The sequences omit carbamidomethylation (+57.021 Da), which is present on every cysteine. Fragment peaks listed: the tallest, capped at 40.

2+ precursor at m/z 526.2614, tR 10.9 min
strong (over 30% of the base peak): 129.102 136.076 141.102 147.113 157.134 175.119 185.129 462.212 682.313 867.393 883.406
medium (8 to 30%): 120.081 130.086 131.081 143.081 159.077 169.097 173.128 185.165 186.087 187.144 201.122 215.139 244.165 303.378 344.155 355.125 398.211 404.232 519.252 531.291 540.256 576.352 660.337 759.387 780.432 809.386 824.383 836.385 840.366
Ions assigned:
- imm. Y, 136.076
- a(2), 157.134
- y(1), 175.119
- b(2), 185.129
- y(5), 519.252
- y(6), 682.313
- y(8), 867.393
Top hit: ALGQYDSAAR (99%)
Mods: none
Chemical formula: C44H70N14O16
Monoisotopic mass: 1050.5094 Da
Precursor error: -1.1 ppm
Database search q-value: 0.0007
Protein match: Sperm-associated antigen 1 (SPAG1, A0A2B4RRT8)
Protein positions: 709-718
Neutral mass: 1050.508 Da
Residues whose order the peaks leave open: A1-L2, G3-Q4, D6-A9

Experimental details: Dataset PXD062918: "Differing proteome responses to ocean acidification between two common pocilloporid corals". Sample from Stylophora pistillata. Tissue lysed in 5% SDS buffer with grinding and sonication, reduced (DTT), alkylated (IAA), ethanol-precipitated, digested with trypsin, C18 SPE desalted; label-free LC-MS/MS on Q Exactive HF (P. damicornis) and Orbitrap Fusion Lumos. Sample conditions: material: whole body tissue; treatment: seawater pCO2 ~480 ppm (control); time: 62 days; medium: seawater at 28 C; method: Q Exactive HF, label-free. The peptides result from digestion with trypsin. Fragment ions were generated by HCD.